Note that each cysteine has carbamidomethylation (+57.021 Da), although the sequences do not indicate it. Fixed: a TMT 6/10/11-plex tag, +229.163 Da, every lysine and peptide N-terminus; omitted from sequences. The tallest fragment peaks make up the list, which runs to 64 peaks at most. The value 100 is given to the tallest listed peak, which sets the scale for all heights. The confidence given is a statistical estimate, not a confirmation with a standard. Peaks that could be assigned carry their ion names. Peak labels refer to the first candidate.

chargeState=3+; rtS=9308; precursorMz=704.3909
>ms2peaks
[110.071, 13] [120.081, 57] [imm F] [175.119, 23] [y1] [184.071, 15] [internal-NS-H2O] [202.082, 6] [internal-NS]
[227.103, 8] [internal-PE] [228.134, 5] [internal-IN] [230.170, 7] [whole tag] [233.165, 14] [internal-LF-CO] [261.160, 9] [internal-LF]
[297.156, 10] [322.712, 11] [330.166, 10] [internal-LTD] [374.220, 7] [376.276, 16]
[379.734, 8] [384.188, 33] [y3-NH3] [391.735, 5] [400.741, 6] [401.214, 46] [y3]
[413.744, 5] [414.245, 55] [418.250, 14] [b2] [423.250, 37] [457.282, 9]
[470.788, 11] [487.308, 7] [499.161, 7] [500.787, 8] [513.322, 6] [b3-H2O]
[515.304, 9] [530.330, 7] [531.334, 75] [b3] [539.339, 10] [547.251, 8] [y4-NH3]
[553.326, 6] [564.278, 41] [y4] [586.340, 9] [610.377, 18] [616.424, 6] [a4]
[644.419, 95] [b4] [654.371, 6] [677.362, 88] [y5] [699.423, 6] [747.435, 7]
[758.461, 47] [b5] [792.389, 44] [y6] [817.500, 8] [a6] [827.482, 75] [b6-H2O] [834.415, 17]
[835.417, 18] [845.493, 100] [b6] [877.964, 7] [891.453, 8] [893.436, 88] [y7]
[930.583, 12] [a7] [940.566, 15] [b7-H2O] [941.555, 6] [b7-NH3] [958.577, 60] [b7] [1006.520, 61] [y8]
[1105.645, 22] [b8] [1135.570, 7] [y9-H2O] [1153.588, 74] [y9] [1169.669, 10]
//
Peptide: STLINSLFLTDLYPER 0.99
Modifications: only the fixed ones
Formula: C94[13C]4H156N21[15N]O29
Precursor mass error: -0.2 ppm
Bond coverage: 13 of 15
Protein match: Septin (SEPTIN2, A0ABI7XG04)
Residues: 94-109
Taxon: Felis catus
Observed mass: 2110.151 Da
Residues whose order the peaks leave open: S1-T2, P14-E15

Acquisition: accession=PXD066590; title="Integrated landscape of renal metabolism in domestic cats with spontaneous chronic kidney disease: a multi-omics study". The sample comes from Felis catus. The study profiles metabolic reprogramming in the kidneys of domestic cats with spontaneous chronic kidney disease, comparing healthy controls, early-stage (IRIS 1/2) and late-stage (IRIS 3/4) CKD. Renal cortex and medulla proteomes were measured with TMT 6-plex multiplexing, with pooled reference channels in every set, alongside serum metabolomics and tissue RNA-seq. Recorded for this sample: material: kidney medulla. Proteolytic enzyme: trypsin. Instrument | Orbitrap Fusion Lumos.